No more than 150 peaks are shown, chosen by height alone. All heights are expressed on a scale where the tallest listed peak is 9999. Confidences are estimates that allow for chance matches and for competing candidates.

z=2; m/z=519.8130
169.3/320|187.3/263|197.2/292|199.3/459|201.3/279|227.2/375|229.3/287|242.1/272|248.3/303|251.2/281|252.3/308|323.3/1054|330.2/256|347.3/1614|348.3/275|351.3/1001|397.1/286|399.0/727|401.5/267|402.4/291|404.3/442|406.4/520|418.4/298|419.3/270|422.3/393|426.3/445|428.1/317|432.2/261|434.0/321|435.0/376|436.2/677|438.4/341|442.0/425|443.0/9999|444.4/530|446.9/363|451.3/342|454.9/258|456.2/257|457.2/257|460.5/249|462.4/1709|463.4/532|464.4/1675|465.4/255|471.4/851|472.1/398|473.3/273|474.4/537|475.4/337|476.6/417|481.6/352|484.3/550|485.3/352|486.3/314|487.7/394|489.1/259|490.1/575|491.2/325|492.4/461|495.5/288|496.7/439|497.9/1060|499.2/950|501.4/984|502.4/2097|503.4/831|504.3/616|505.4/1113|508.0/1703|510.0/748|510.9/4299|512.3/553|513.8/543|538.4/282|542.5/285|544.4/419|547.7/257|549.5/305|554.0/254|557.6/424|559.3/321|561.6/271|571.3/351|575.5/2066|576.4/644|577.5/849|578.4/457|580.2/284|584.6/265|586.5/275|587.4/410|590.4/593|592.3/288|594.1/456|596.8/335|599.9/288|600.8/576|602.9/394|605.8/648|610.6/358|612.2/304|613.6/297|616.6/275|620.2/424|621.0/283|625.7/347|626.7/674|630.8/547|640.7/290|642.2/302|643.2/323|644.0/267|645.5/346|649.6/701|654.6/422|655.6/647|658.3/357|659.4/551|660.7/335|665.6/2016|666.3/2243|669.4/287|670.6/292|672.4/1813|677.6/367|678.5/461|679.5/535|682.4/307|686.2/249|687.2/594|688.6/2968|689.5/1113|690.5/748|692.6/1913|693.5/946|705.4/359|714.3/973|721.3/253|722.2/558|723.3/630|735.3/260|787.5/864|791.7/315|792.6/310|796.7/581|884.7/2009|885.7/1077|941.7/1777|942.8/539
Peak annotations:
* 248.3 = y2
* 347.3 = y3
* 462.4 = y4
* 575.5 = y5
* 688.6 = y6
* 787.5 = y7
* 884.7 = y8
* 443.0 = y8²⁺
* 941.7 = y9
* 471.4 = y9²⁺
* 252.3 = b3
* 351.3 = b4
* 464.4 = b5
* 577.5 = b6
* 692.6 = b7
* 791.7 = b8
* 323.3 = a4
* 510.9 = precursor-H2O²⁺
* 463.4 = y4 13C
* 465.4 = b5 13C
* 576.4 = y5 13C
* 689.5 = y6 13C
* 693.5 = b7 13C
* 885.7 = y8 13C
* 942.8 = y9 13C
Possible identities:
1. PGPVLIDVTK (confidence 99%)
Modified residues: none
Chemical formula: C48H83N11O14
Theoretical neutral mass: 1037.6121 Da
Error: -0.6 ppm
Matched intensity: 40%

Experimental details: Cleaved with trypsin. Expect fragment mass errors of up to 0.5 m/z.